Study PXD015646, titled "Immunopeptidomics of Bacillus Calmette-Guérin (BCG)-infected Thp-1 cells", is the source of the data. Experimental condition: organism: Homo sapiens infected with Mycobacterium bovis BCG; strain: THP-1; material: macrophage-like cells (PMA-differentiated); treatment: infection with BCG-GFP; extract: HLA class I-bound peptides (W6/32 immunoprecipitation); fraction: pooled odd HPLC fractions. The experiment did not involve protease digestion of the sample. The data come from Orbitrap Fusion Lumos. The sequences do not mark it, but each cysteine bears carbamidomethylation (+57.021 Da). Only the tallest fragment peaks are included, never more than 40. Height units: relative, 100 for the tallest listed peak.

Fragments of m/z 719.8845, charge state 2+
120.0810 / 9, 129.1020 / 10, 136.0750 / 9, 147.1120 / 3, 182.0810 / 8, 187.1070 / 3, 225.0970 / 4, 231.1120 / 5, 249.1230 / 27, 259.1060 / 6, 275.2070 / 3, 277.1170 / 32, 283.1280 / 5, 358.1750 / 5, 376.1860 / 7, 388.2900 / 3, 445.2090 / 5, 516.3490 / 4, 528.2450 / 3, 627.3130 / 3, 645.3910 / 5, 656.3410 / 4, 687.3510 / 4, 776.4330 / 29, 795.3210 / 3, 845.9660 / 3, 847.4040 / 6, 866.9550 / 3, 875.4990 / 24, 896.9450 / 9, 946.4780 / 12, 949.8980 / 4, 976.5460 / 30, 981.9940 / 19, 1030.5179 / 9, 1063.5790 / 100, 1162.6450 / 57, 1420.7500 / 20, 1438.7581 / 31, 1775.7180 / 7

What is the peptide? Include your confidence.
EFVSTVMEQLKK
Estimated probability: 0.99

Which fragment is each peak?
1063.5790 y9 | 1162.6450 y10 | 277.1170 b2 | 1438.7581 precursor | 976.5460 y8 | 776.4330 y6 | 249.1230 a2 | 875.4990 y7 | 129.1020 y1-H2O | 120.0810 immonium F | 376.1860 b3 | 259.1060 b2-H2O | 645.3910 y5 | 445.2090 b4-H2O | 358.1750 b3-H2O | 516.3490 y4 | 147.1120 y1 | 388.2900 y3 | 275.2070 y2 | 187.1070 int VS